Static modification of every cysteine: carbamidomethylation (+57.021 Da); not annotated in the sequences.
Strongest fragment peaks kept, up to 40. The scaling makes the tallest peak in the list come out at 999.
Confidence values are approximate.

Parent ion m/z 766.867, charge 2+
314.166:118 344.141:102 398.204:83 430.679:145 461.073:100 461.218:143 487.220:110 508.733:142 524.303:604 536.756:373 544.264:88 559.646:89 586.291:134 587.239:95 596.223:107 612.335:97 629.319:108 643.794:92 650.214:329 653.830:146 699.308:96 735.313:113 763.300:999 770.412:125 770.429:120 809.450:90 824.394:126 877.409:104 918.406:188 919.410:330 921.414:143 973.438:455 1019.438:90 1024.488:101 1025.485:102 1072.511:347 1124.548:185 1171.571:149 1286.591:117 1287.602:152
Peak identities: 461.218 [y(4)+], 770.429 [y(7)+], 650.214 [b(5)+], 763.300 [b(6)+], 430.679 [b(7)++], 973.438 [b(8)+], 487.220 [b(8)++], 1072.511 [b(9)+], 536.756 [b(9)++], 1171.571 [b(10)+], 586.291 [b(10)++], 1286.591 [b(11)+], 643.794 [b(11)++], 344.141 [y(3)-H2O+], 699.308 [b(6)-CH4SO+], 314.166 [int(VVD)], 524.303 [int(PLVVD)], 1287.602 [b(11)+ isotope]
Best hit: HSDYM(+15.99)IPLVVDVE [highly likely]
Mods: oxidation on M5 | Formula: C68H105N15O23S | Calculated monoisotopic mass: 1531.7228 Da | Intensity explained: 62% | Backbone bonds with an ion: 7 of 12 | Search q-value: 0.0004 | Precursor neutral mass: 1531.719 Da | Order not fixed by the main ion series: H1-M5, V12-E13

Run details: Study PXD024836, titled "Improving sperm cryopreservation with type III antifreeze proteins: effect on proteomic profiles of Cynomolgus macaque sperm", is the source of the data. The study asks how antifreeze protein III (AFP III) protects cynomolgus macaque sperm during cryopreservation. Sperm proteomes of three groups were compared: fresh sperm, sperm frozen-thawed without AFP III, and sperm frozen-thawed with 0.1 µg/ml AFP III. Experimental condition: organism: Macaca fascicularis; material: sperm. Proteins were subjected to digestion with trypsin. Acquired on timsTOF Pro.